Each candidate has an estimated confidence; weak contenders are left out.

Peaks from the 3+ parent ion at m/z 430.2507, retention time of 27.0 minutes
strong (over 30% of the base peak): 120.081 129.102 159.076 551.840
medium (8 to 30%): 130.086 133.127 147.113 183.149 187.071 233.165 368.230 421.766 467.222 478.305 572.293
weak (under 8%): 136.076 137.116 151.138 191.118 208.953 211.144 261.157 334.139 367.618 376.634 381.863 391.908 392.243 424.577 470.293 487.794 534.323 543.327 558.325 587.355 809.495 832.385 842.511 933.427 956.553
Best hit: DAFLKRPISNK, probability 0.99
Mods: none
Calculated mass: 1287.7299 Da
Protein match: Box C/D snoRNA protein 1 (ZNHIT6, Q9NWK9)
Residues: 294-304
Species: Homo sapiens
Observed mass: 1287.730 Da
Order not fixed by the main ion series: K5-R6, P7-S9
Assignments:
120.081,immonium F
129.102,y(1)-18
130.086,y(1)-17
147.113,y(1)
159.076,a(2)
183.149,internal-PI-28
187.071,b(2)
211.144,internal-PI
261.157,y(2)
334.139,b(3)
368.230,y(9)^3
391.908,y(10)^3
392.243,y(10)^3 isotope
421.766,y(7)^2
424.577,prec-17^3
478.305,y(8)^2
543.327,y(9)-17^2
551.840,y(9)^2
558.325,y(5)
587.355,y(10)^2

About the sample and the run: Species sampled: Homo sapiens. The protein sample was treated with trypsin for digestion. Fragmentation = HCD.